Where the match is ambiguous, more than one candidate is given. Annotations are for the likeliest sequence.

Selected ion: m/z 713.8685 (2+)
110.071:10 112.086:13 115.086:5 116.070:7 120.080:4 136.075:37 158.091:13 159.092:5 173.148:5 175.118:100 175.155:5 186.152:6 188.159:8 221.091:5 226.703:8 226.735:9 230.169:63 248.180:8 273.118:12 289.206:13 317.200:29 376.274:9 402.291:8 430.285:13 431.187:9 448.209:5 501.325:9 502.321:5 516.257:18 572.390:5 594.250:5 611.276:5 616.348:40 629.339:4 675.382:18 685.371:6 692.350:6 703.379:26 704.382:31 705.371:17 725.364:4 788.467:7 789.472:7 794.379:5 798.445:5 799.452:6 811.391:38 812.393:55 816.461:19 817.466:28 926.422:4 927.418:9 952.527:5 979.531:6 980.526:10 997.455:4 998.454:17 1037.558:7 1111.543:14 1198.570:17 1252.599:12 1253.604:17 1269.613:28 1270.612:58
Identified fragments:
y1 +R	175.118
y4 +GTD	448.209
y5 +Y	611.276
y7 +SL	811.391
y8 +D	926.422
y9 +A	997.455
b1 +[+229.1629]-S	317.200
b2 +L	430.285
b3 +A	501.325
b4 +D	616.348
b5 +S	703.379
b6 +L	816.461
b7 +Y	979.531
y1-NH3	158.091
y2-NH3	273.118
y4-NH3	431.187
y5-NH3	594.250
b5-H2O	685.371
b6-H2O	798.445
a1	289.206
a2	402.291
a5	675.382
a6	788.467
YG internal	221.091
immonium R-NH3	112.086
immonium Y	136.075
intact tag	230.169
b3 M+1	502.321
a6 M+1	789.472
Sequence: [+229.1629]-SLADSLYGTDR
P(correct): 99%
Also possible: nothing close
Calculated mass: 1425.7303 Da
Cleavages seen: 8 of 10
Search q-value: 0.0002
Neutral mass: 1425.722 Da
Order not shown by the fragments: G8-D10

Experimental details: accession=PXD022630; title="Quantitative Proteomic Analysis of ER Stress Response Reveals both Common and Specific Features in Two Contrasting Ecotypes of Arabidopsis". The material is from Arabidopsis thaliana. Digestion protease: trypsin. Fragmentation was carried out by HCD, with Q Exactive as the instrument.